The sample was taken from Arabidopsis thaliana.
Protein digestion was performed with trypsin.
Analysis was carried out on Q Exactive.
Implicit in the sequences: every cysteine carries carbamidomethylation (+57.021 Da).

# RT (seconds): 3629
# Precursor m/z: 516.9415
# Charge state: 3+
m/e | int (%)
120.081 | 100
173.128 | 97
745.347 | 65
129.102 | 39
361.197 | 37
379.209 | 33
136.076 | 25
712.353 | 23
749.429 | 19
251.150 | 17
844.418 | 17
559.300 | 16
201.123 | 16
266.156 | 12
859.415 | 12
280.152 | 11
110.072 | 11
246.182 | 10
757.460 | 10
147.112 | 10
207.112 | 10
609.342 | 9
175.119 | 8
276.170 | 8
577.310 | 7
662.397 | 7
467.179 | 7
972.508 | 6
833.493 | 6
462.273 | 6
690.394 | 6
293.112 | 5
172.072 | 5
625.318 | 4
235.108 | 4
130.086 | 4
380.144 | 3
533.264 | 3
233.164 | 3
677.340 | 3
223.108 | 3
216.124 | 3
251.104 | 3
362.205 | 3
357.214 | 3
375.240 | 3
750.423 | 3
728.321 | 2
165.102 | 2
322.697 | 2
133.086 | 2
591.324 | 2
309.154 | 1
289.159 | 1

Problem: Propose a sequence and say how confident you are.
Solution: HLQPTIFSSYEVK
Probability correct: 99%

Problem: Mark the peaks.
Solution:
147.112,y1
246.182,y2
625.318,y5
712.353,y6
859.415,y7
972.508,y8
251.150,b2
379.209,b3
577.310,b5
289.159,b5^2
690.394,b6
129.102,y1-18
130.086,y1-17
357.214,y3-18
361.197,b3-18
559.300,b5-18
280.152,b5-18^2
662.397,a6
207.112,int FS-28
223.108,int SY-28
235.108,int FS
251.104,int SY
293.112,int YE
362.205,int TIF
380.144,int SYE
467.179,int SSYE
110.072,imm(H)
120.081,imm(F)
136.076,imm(Y)

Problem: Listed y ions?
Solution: y1, y2, y5, y6, y7 and y8.

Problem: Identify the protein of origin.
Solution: Patatin-like protein 2 (PLP2, O48723), residues 159 to 171 (shared; other genes: 2).

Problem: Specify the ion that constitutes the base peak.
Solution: The m/z 120.081 peak is imm(F), meaning the immonium ion of phenylalanine.

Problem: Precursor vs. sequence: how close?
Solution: Theoretical m/z = 516.9401, thus error = +2.8 ppm.